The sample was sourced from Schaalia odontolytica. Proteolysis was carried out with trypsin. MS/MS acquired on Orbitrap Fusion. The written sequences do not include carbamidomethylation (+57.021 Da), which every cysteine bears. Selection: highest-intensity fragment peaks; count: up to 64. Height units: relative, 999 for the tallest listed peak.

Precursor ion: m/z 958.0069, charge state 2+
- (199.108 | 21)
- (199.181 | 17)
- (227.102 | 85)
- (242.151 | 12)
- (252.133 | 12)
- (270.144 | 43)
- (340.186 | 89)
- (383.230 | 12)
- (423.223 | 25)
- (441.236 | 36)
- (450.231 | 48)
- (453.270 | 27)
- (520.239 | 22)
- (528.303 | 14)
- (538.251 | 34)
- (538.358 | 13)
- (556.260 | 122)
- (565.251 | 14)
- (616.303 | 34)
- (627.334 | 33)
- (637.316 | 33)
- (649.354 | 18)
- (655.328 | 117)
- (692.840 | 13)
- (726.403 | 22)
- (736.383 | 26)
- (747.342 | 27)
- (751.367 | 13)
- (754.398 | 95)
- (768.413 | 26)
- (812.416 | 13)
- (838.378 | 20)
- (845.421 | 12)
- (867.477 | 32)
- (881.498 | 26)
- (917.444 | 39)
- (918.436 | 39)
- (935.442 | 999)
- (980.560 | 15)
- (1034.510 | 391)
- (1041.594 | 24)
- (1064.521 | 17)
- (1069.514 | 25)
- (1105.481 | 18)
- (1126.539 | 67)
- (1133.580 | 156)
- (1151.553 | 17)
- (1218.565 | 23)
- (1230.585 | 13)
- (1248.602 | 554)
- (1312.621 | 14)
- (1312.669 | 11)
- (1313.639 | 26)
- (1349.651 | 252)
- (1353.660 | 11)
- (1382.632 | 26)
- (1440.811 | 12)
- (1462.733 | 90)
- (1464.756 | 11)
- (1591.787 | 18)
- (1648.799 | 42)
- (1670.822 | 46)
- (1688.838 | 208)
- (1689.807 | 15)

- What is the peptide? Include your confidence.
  {"LLPELTDVVPSSVDTSSR": "99%"}

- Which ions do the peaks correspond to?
  199.108 = internal-PE-CO | 199.181 = a2 | 227.102 = internal-PE | 340.186 = internal-LPE | 383.230 = internal-VVPS | 441.236 = internal-PELT | 450.231 = y4 | 453.270 = b4 | 556.260 = internal-PELTD | 565.251 = y5 | 616.303 = y12-NH3++ | 655.328 = internal-PELTDV | 751.367 = y7 | 838.378 = y8 | 881.498 = b8 | 917.444 = y9-H2O | 935.442 = y9 | 980.560 = b9 | 1034.510 = y10 | 1133.580 = y11 | 1230.585 = y12-H2O | 1248.602 = y12 | 1349.651 = y13 | 1462.733 = y14 | 1591.787 = y15 | 1670.822 = y16-H2O | 1688.838 = y16